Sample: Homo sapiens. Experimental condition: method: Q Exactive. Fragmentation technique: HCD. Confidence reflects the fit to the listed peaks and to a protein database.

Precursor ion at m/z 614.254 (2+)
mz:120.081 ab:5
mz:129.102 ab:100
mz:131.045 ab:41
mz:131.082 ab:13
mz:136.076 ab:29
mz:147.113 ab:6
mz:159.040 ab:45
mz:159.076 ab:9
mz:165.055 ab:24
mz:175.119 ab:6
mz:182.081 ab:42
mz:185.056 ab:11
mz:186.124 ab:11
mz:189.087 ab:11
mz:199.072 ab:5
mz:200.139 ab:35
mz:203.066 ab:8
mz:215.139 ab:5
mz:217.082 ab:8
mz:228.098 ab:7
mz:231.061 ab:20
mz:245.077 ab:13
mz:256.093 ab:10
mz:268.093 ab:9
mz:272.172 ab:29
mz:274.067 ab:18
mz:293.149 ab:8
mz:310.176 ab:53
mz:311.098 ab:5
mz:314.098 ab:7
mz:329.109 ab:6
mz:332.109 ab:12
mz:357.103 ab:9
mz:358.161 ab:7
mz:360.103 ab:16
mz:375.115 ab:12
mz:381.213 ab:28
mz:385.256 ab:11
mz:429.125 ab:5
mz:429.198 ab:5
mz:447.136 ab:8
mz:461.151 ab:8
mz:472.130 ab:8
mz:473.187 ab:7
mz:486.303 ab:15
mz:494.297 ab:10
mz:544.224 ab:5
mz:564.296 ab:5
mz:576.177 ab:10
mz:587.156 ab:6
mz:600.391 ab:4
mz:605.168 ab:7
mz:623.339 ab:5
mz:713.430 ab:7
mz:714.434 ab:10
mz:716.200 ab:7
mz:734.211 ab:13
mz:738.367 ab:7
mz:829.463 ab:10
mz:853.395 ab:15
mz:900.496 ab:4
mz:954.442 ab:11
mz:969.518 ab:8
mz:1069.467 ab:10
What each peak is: a1 at 131.045 | Imm-Y at 136.076 | b1 at 159.040 | y1 at 182.081 | internal-DT-CO at 189.087 | internal-DT-H2O at 199.072 | internal-AK at 200.139 | internal-DD-CO at 203.066 | internal-DT at 217.082 | internal-DD at 231.061 | internal-DE at 245.077 | b2 at 274.067 | y2-NH3 at 293.149 | y2 at 310.176 | internal-DTD-H2O at 314.098 | internal-DTD at 332.109 | b3-H2O at 357.103 | internal-DEI at 358.161 | internal-DDE at 360.103 | b3 at 375.115 | y3 at 381.213 | internal-DEIA at 429.198 | internal-DTDD at 447.136 | internal-TDDE at 461.151 | b4-H2O at 472.130 | internal-DDEI at 473.187 | y4 at 494.297 | b5-H2O at 587.156 | b5 at 605.168 | y5 at 623.339 | b6-H2O at 716.200 | b6 at 734.211 | y6 at 738.367 | y7 at 853.395 | y8 at 954.442 | y9 at 1069.467
Sequence: [Carbamyl]-DDTDDEIAKY
Match probability: 99%
Calculated monoisotopic mass: 1226.4939 Da
Share of listed intensity explained: 61%
Bond coverage: 9 of 9
From protein: Calnexin (CANX, P27824)
Protein positions: 91-100
Organism: Homo sapiens
Stretches of unproven order: none